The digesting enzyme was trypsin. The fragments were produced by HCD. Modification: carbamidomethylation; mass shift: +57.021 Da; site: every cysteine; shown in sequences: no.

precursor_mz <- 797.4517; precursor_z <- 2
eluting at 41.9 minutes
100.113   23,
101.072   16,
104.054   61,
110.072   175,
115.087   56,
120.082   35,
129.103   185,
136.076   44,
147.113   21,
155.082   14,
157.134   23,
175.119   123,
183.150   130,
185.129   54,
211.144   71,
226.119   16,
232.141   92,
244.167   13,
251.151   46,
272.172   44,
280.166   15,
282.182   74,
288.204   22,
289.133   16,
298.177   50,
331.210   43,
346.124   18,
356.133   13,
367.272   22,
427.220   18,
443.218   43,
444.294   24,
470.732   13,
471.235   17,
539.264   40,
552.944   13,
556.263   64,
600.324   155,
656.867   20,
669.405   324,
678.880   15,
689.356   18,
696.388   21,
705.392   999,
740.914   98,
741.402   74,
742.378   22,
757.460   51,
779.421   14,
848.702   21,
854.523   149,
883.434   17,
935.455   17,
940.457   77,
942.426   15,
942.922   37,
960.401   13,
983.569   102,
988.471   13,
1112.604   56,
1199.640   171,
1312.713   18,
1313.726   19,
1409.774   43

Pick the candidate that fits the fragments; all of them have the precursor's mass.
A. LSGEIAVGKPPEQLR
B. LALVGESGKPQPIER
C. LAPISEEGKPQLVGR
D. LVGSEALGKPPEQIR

C

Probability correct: 0.99
Labelled peaks: imm(Q) 101.072; a2 157.134; y1 175.119; PI-CO internal 183.150; b2 185.129; PI internal 211.144; PQ internal 226.119; y2 232.141; PIS-H2O internal 280.166; b3 282.182; PIS internal 298.177; y3 331.210; SEE internal 346.124; PISE internal 427.220; y4 444.294; PISEE internal 556.263; y11^2+ 600.324; y12^2+ 656.867; y6 669.405; y13-H2O^2+ 696.388; y13^2+ 705.392; y14^2+ 740.914; y8 854.523; y9 983.569; y10 1112.604; y11 1199.640; y12 1312.713; y12 isotope 1313.726; y13 1409.774